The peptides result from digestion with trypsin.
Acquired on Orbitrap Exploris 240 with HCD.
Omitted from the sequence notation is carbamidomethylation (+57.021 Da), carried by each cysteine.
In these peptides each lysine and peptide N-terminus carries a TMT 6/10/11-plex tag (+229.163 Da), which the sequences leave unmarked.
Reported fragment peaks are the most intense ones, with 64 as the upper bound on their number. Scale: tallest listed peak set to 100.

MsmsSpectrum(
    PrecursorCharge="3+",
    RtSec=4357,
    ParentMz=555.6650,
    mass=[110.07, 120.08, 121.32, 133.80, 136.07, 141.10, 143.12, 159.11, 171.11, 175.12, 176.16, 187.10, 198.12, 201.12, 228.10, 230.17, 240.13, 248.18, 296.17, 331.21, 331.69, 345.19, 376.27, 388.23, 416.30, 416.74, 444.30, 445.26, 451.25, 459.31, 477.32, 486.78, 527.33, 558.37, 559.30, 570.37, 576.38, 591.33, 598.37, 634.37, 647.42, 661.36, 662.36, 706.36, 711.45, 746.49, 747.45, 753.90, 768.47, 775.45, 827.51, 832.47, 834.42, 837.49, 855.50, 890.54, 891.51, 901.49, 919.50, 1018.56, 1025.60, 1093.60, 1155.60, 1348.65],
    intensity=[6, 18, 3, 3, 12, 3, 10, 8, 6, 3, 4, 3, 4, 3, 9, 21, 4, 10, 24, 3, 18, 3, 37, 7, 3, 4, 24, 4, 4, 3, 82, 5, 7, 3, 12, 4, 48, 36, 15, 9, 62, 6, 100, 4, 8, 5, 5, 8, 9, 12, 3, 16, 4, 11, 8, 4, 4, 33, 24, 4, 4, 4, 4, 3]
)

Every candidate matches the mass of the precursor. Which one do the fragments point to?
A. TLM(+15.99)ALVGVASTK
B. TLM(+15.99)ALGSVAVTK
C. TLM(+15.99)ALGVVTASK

The answer is B. The b and y ion matches total 8 for A, 13 for B and 8 for C.

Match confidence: 0.99
What each peak is:
int LG-CO: 143.12
int SV-CO: 159.11
int LG: 171.11
int SV: 187.10
int VT: 201.12
cleaved tag: 230.17
b_1: 331.21
y_1: 376.27
a_2: 416.30
b_2: 444.30
y_2-H2O: 459.31
y_2: 477.32
b_3-CH4SO: 527.33
y_3-H2O: 558.37
y_3: 576.38
b_3: 591.33
b_4-CH4SO: 598.37
a_4: 634.37
y_4: 647.42
b_4: 662.36
b_5-CH4SO: 711.45
y_5: 746.49
a_5: 747.45
b_6-CH4SO: 768.47
b_5: 775.45
b_6: 832.47
b_7-CH4SO: 855.50
y_7: 890.54
a_7: 891.51
b_7-H2O: 901.49
b_7: 919.50
b_8: 1018.56
b_9-CH4SO: 1025.60